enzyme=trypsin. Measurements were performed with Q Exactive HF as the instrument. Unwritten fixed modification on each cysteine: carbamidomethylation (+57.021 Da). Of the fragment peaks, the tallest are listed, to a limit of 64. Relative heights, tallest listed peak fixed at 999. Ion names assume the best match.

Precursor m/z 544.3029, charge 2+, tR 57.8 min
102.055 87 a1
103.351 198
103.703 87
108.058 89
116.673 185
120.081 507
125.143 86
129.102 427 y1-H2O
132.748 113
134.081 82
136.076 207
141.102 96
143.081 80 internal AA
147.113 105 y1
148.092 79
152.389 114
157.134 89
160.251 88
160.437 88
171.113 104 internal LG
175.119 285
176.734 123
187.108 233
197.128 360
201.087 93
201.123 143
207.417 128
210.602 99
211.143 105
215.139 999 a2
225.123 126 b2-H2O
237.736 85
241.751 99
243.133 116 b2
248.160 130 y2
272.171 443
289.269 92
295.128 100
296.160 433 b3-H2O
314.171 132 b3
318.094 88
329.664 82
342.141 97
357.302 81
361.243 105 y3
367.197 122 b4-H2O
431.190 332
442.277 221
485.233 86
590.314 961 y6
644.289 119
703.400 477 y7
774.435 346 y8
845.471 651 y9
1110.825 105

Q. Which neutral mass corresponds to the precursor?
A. 1086.591 Da. Working: subtract the proton mass 1.00728 from the m/z, then multiply by 2.

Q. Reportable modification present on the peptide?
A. Modifications to report: none.

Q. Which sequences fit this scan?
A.
#1 EIAALGGDITK (very high)